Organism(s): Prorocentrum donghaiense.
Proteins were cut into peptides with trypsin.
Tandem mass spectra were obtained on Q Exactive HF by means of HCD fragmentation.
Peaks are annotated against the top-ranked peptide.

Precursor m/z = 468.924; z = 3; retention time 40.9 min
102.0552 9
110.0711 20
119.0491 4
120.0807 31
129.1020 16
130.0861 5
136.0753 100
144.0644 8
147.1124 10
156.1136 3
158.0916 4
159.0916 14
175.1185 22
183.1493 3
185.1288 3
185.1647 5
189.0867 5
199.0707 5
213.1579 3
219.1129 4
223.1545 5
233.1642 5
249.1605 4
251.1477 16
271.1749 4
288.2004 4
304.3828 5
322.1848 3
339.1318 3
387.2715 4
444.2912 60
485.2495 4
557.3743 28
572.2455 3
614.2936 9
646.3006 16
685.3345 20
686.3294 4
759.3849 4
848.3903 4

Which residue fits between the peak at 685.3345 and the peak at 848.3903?
Taking the difference yields 163.0558, in agreement with tyrosine (Y), residue mass 163.0633.

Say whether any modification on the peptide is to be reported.
The answer is no.

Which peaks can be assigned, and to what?
102.0552 E immonium, 110.0711 H immonium, 136.0753 Y immonium, 158.0916 y1-NH3, 175.1185 y1, 185.1288 internal-LA, 185.1647 internal-VL-CO, 213.1579 internal-VL, 223.1545 a2, 251.1477 b2, 271.1749 y2-NH3, 288.2004 y2, 322.1848 b3, 387.2715 y3, 444.2912 y4, 485.2495 b4, 557.3743 y5, 614.2936 b5, 685.3345 b6, 848.3903 b7

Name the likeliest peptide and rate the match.
HLAYEAYLGVLR
Conf.: very strong
Not ruled out: n/a

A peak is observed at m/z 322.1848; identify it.
The identity of the m/z 322.1848 peak is b3: the first 3 residues (HLA), charge 1+.